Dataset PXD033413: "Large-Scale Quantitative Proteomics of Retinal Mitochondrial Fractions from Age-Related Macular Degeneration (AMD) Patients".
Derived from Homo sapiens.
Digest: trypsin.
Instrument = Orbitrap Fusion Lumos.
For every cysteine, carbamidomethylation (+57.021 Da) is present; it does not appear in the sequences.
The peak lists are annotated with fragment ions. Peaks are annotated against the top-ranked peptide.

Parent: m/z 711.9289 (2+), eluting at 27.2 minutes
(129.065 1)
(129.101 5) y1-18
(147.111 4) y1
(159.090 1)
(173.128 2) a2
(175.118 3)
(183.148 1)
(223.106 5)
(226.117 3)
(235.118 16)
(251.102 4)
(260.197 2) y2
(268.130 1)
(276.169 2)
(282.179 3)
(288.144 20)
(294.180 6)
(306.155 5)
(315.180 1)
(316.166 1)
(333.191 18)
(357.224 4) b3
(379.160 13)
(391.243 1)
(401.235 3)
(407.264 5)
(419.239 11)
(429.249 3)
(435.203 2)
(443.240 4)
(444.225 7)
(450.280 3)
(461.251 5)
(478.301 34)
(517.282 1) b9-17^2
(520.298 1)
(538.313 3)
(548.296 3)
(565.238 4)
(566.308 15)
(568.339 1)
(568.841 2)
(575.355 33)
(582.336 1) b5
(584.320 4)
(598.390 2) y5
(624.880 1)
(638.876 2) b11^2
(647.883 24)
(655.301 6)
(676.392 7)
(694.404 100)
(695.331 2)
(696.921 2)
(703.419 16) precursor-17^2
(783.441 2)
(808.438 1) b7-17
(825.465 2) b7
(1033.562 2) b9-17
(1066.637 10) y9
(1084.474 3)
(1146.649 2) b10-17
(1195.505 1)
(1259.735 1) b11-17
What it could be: {"SLRPQSRPQIIK": "90%"}
Modified residues: none | Elemental formula: C62H111N21O17 | Calculated mass: 1421.8467 Da | Precursor mass error: -2.4 ppm | Share of listed intensity explained: 13% | Cleavages seen: 5 of 11 | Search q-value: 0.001 | Protein: Semaphorin-4A (SEMA4A, Q9H3S1) | Protein's organism: Homo sapiens | Observed mass: 1421.843 Da